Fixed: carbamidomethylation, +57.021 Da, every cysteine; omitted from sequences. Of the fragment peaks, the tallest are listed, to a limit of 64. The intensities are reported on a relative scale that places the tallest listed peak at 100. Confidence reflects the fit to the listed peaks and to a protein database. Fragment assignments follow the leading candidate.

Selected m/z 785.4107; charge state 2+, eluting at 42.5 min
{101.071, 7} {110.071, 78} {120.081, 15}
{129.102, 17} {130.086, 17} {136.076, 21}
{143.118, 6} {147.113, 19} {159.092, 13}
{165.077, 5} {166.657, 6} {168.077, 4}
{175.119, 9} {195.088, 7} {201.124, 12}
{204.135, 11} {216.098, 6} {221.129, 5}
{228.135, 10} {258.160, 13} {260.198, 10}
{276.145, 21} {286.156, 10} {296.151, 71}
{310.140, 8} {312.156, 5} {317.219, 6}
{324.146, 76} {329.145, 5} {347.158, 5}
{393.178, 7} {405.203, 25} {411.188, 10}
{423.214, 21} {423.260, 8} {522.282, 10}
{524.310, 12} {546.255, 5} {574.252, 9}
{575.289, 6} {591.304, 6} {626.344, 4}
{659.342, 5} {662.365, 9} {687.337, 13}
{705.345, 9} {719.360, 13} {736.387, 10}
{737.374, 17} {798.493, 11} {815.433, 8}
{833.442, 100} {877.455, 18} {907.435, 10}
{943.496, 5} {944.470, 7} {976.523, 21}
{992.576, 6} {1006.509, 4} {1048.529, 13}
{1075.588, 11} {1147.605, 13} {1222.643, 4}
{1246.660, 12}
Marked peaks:
y(1)+ +K: 147.113
y(2)+ +L: 260.198
y(3)+ +Y: 423.260
y(4)+ +T: 524.310
y(6)+ +PD: 736.387
y(7)+ +P: 833.442
y(9)+ +SQ: 1048.529
y(10)+ +V: 1147.605
y(11)+ +V: 1246.660
b(2)+ +HW: 324.146
b(3)+ +V: 423.214
b(4)+ +V: 522.282
b(6)+ +SQ: 737.374
y(1)-H2O+: 129.102
y(1)-NH3+: 130.086
y(7)-H2O+: 815.433
y(8)-H2O+: 943.496
y(8)-NH3+: 944.470
b(3)-H2O+: 405.203
b(5)-H2O+: 591.304
b(6)-H2O+: 719.360
a(2)+: 296.151
SQ internal: 216.098
WV-CO internal: 258.160
WV internal: 286.156
PPD internal: 310.140
PPDT internal: 411.188
PPDTY internal: 574.252
PPDTYL internal: 687.337
imm(Q): 101.071
imm(H): 110.071
imm(Y): 136.076
imm(W): 159.092
Likeliest peptide: HWVVSQPPDTYLK
How sure: 0.99
Mods: none
Calculated mass: 1568.7987 Da
Mass error: +5.2 ppm
Intensity explained: 72%
Bonds covered: 9 of 12
Protein: Transportin-1 (TNPO1, Q92973)
Position in protein: 475-487
Taxon: Homo sapiens
Precursor neutral mass: 1568.807 Da
Residues whose order the peaks leave open: H1-W2, S5-Q6, P8-D9

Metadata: Taxon: Homo sapiens. Sample conditions: clinical group: histologically normal; time: adult; material: kidney; extract: basic reversed-phase peptide fractionation; method: basic reversed-phase fractionation, LTQ Orbitrap Velos; fraction: 18. MS/MS fragmentation: HCD.